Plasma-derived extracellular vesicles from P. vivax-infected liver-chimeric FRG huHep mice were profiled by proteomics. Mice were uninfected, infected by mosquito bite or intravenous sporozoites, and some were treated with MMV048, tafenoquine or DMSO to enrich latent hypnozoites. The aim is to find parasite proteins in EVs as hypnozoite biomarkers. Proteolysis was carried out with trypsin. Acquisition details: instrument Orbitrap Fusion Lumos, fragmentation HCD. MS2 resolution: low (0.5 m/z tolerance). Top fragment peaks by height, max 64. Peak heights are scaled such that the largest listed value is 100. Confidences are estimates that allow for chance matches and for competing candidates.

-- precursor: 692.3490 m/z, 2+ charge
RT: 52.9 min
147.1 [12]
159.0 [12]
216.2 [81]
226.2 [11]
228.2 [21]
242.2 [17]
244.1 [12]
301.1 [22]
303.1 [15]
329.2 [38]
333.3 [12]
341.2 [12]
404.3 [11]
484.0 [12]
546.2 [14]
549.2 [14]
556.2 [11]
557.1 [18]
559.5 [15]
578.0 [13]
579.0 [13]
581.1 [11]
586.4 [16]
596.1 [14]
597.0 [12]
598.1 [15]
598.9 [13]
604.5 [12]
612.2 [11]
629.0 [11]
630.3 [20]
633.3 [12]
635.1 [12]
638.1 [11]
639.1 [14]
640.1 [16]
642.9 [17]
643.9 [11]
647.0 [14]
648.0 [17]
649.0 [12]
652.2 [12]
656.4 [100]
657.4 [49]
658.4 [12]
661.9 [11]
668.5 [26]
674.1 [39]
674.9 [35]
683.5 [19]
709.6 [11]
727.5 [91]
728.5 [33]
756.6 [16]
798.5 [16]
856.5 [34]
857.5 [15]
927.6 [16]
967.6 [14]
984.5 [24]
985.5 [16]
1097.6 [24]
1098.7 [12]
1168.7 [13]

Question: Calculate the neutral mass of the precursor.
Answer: Multiplying (m/z − 1.00728) by 2 gives a neutral mass of 1382.683 Da.

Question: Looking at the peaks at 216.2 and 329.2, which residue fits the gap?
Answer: For a gap of 113.0, the match is leucine or isoleucine (L/I), with residue mass 113.1.

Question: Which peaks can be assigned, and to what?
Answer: 404.3 y3 | 630.3 y5 | 727.5 y6 | 798.5 y7 | 927.6 y8 | 1168.7 y10 | 216.2 b2 | 329.2 b3 | 586.4 b5 | 683.5 precursor-H2O++ | 159.0 imm. W | 728.5 y6 13C

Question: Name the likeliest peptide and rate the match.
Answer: SQLQEAPPEWKA
Confidence: near certain, 99%

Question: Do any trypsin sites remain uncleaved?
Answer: 1, namely after K11.